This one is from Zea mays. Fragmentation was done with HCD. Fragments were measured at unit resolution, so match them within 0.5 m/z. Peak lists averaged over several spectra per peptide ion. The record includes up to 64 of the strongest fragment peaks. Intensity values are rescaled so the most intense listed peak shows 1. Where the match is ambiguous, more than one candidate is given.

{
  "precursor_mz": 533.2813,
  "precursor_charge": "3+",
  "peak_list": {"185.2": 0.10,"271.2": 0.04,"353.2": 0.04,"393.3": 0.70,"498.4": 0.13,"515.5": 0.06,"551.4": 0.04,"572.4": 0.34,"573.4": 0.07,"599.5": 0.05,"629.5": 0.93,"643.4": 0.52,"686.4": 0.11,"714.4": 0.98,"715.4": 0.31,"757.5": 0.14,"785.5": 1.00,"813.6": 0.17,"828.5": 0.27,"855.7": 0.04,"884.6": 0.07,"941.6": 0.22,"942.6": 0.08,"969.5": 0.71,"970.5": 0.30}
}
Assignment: NRDADAAAALLGASPGK (prob. 0.90)
Mods: none; Chemical formula: C66H112N22O24; Theoretical neutral mass: 1596.8220 Da; Backbone bonds with an ion: 6 of 16; Residues the ladder does not order: N1-R2, D3-D5, A9-L10, L11-K17
Fragment ions: 271.2 is b2, 393.3 is b8(2+), 498.4 is y6-18, 572.4 is b5, 573.4 is b5 iso1, 629.5 is y7, 643.4 is b6, 686.4 is a7, 714.4 is b7, 715.4 is b7 iso1, 757.5 is a8, 785.5 is b8, 813.6 is y9, 828.5 is a9, 884.6 is y10, 941.6 is a10, 969.5 is b10, 970.5 is b10 iso1